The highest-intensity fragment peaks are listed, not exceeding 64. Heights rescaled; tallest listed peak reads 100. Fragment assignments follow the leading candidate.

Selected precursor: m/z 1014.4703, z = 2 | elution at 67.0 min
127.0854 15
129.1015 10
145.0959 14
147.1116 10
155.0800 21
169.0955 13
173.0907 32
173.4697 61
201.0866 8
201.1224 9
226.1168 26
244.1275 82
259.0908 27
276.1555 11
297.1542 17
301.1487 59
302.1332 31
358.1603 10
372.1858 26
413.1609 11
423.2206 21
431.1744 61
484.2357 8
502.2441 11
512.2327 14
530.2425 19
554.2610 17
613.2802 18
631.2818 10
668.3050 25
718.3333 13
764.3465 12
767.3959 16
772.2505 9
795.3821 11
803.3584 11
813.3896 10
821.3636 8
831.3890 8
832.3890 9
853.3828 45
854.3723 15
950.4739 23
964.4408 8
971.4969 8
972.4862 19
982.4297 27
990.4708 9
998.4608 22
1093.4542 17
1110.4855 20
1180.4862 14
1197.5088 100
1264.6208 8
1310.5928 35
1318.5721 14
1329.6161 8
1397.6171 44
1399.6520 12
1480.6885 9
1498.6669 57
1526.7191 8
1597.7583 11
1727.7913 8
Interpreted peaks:
- y1 +K, 147.1116
- y2 +E, 276.1555
- y3 +F, 423.2206
- y4 +M, 554.2610
- y5 +N, 668.3050
- y7 +GQ, 853.3828
- y8 +E, 982.4297
- y9 +Q, 1110.4855
- y10 +S, 1197.5088
- y11 +L, 1310.5928
- y12 +S, 1397.6171
- y13 +T, 1498.6669
- y14 +V, 1597.7583
- b2 +TA, 173.0907
- b3 +E, 302.1332
- b4 +E, 431.1744
- b5 +V, 530.2425
- b6 +T, 631.2818
- b7 +S, 718.3333
- b8 +L, 831.3890
- y1-18, 129.1015
- y9-17, 1093.4542
- y10-17, 1180.4862
- y13-18, 1480.6885
- b2-18, 155.0800
- b4-18, 413.1609
- b5-18, 512.2327
- b6-18, 613.2802
- b8-18, 813.3896
- a2, 145.0959
- a5, 502.2441
- internal-AE, 201.0866
- internal-VT, 201.1224
- internal-EE, 259.0908
- internal-EEV, 358.1603
- b8 isotope, 832.3890
Top hit: TAEEVTSLSQEGQNMFEK - 99%
Theoretical neutral mass: 2026.9154 Da
Mass error: +5.3 ppm
Intensity explained: 60%
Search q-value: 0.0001
Measured neutral mass: 2026.926 Da
Order not fixed by the main ion series: T1-A2, G12-Q13

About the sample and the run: The analysed material came from Labeo rohita. Experimental condition: material: intestine tissue; treatment: vehicle (PBS injection); time: 48 hours post infection. The enzyme used for digestion was trypsin. Instrument = Orbitrap Fusion; fragmentation = HCD.